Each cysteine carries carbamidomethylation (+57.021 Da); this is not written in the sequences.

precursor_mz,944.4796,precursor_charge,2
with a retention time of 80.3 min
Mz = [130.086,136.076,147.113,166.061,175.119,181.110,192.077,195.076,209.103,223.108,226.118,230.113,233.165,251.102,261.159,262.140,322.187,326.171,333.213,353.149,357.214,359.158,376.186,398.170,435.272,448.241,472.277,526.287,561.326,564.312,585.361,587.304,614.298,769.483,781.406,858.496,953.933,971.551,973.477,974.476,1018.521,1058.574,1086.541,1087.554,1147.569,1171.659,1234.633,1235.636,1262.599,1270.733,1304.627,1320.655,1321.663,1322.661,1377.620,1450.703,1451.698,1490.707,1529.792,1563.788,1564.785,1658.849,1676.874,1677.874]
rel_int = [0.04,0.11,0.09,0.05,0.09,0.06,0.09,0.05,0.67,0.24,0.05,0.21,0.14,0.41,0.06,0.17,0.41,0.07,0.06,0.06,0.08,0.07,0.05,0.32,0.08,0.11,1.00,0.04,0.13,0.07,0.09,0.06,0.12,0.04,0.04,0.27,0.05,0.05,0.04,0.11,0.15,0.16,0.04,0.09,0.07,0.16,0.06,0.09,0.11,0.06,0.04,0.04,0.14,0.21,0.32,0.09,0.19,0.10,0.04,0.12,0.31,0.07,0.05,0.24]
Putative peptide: TQEDGSVLSSDALIPIDK
Estimated confidence: firm
PTMs: none
Molecular formula: C80H134N20O32
Error: -1.4 ppm
Organism: Giardia intestinalis
Neutral mass: 1886.945 Da
Order taken from the database: T1-Q2, D4-S6, S9-D11, A12-L13, P15-I16
Peak annotations:
mz,ion
130.09,y1-NH3
147.11,y1
230.11,b2
262.14,y2
326.17,internal PID
357.21,y3-H2O
359.16,b3
472.28,y4
585.36,y5
769.48,y7
1058.57,y10
1171.66,y11
1270.73,y12
1658.85,y16

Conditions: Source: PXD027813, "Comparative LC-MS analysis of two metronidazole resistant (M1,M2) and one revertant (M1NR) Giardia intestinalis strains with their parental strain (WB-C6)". In terms of species, the sample is from Giardia lamblia ATCC 50803. Recorded for this sample: material: trophozoite cells; medium: TYI-S-33; strain: WB-C6; genotype: parental, metronidazole sensitive. The peptides come from proteins digested with trypsin. Instrument: Q Exactive Plus (fragmentation by HCD).